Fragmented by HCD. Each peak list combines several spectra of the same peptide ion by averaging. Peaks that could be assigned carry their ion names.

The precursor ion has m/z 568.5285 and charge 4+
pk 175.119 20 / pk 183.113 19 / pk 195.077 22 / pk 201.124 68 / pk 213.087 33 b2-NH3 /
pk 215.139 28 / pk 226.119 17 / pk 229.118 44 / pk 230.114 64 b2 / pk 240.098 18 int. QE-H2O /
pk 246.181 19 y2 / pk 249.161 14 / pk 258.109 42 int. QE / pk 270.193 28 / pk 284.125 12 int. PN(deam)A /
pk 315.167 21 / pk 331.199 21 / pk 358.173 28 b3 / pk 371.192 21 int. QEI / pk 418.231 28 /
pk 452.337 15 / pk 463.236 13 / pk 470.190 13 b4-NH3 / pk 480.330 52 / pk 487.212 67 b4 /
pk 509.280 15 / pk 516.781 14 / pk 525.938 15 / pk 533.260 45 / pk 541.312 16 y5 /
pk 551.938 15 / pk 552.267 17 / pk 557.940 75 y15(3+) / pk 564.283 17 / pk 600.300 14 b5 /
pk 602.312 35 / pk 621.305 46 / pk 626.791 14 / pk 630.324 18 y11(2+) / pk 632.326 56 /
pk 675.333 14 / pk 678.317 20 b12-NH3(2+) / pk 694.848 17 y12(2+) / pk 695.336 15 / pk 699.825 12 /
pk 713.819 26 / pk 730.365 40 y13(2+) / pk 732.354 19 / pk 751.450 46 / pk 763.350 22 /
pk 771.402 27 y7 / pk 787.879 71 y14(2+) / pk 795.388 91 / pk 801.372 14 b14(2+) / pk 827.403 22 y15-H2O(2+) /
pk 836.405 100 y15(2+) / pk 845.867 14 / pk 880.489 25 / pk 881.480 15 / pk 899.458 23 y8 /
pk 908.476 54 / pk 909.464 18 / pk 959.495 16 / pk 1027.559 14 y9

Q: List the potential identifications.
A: TQQEIPN(deam)AETMKQTESHAVK
Assignment confidence: secure, 99%
Also possible: n/a

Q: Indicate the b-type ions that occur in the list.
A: b2, b3, b4, b5 and b14.

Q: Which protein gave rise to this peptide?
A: Uridine phosphorylase (udp, P12758), residues 224 to 243.

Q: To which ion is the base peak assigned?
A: You are looking at y15(2+) at m/z 836.405, which corresponds to the last 15 residues (PNAETMKQTESHAVK), charge 2+.